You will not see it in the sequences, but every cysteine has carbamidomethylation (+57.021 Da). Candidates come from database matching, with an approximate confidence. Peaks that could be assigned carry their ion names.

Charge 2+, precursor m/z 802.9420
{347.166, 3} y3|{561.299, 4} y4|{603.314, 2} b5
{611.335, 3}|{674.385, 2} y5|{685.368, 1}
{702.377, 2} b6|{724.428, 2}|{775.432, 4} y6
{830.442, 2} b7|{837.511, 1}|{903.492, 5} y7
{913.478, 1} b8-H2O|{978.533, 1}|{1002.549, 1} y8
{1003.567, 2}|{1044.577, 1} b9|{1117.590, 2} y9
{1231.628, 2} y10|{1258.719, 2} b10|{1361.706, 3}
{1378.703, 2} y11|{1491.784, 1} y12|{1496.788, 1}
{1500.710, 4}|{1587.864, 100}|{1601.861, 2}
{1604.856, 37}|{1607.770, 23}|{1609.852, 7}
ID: LLFNDVQTLK[+86.0368]DGR
P(correct): 90%
Modified residues: hydroxyisobutyrylation on K10; Theoretical neutral mass: 1603.8570 Da; Explained intensity: 16%; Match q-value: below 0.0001; From protein: Plectin (Plec, Q9QXS1); Species: Mus musculus

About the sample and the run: The sample derives from Mus musculus. Sample conditions: material: kidney. Proteins were digested with trypsin. Spectra from timsTOF Pro. Where isotope peaks gave a fragment's charge, it was converted to its singly charged m/z.